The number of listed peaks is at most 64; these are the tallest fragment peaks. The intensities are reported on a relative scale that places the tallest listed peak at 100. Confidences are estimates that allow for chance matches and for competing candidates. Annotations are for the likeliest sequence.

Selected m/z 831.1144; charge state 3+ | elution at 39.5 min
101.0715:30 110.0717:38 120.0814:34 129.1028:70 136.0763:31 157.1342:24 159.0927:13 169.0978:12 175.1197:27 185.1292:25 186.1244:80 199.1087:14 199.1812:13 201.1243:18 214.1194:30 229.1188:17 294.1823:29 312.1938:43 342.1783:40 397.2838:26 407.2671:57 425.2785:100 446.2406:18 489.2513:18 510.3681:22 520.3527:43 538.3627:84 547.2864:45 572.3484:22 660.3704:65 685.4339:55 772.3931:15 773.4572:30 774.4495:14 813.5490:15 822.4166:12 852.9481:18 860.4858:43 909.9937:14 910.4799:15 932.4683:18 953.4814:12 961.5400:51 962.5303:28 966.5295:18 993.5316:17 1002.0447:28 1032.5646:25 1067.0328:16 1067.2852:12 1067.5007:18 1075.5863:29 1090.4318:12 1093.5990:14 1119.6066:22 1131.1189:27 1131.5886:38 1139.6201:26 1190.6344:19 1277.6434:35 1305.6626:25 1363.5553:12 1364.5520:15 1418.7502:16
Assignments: 175.1197 y(1) +R; 446.2406 y(4) +EAA; 547.2864 y(5) +T; 660.3704 y(6) +L; 773.4572 y(7) +I; 860.4858 y(8) +S; 961.5400 y(9) +T; 1032.5646 y(10) +A; 1119.6066 y(11) +S; 1190.6344 y(12) +A; 1305.6626 y(13) +D; 1418.7502 y(14) +L; 852.9481 y(17)^2+ +SAK; 909.9937 y(18)^2+ +N; 966.5295 y(19)^2+ +L; 1002.0447 y(20)^2+ +A; 1075.5863 y(21)^2+ +F; 1139.6201 y(22)^2+ +Q; 214.1194 b(2) +NV; 342.1783 b(3) +Q; 489.2513 b(4) +F; 993.5316 y(20)-NH3^2+; 186.1244 a(2); 101.0715 imm Q; 120.0814 imm F
Putative IDs:
* NVQFALNSAKLDASATSILTEAAR (0.99)
Mods: none; Molecular formula: C107H179N31O37; Calculated mass: 2490.3078 Da; Mass error: +5.4 ppm; Cleavages seen: 18 of 23; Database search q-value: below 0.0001; Source protein: OmpA family protein (DVU_1422, Q72C62); Organism: Nitratidesulfovibrio vulgaris; Residues whose order the peaks leave open: N1-V2, S8-K10, E21-A23

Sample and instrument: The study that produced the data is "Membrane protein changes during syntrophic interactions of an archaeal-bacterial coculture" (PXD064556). The study's record names Nitratidesulfovibrio vulgaris str. Hildenborough and Methanococcus maripaludis S2. Sample details: material: whole cells; medium: CCMA medium, anaerobic, 37 °C; time: stationary phase. The sample was digested using trypsin. Which instrument and fragmentation? Orbitrap Exploris 480 and HCD.